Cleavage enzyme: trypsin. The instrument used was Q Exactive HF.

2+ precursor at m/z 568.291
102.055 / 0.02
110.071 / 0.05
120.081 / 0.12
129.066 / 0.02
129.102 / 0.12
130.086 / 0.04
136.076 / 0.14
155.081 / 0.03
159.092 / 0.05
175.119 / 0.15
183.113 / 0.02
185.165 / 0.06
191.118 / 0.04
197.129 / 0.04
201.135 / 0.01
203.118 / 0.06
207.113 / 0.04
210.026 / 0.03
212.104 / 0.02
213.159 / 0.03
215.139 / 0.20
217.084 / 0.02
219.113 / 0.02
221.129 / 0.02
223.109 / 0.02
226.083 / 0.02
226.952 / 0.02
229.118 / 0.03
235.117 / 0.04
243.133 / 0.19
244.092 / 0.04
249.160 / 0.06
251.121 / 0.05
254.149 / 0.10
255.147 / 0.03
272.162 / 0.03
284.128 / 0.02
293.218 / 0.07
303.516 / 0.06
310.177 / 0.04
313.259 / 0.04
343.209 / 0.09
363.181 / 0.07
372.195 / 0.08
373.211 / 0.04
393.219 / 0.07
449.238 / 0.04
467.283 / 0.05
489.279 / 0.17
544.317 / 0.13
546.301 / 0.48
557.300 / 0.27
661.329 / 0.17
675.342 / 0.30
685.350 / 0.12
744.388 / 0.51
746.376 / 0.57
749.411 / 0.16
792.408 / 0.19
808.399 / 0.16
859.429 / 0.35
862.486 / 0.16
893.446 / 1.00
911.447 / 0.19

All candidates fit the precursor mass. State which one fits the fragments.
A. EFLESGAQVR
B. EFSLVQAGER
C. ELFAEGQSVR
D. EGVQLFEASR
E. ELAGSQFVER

Option C, ELFAEGQSVR. b and y ion matches: 2 for A, 1 for B, 7 for C, 1 for D and 3 for E.

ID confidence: 99%
Matched peaks: 175.119 y1, 489.279 y4, 546.301 y5, 675.342 y6, 746.376 y7, 893.446 y8, 243.133 b2, 343.209 y3-18, 372.195 b3-18, 102.055 a1, 215.139 a2, 191.118 int. FA-28, 219.113 int. FA, 120.081 imm. F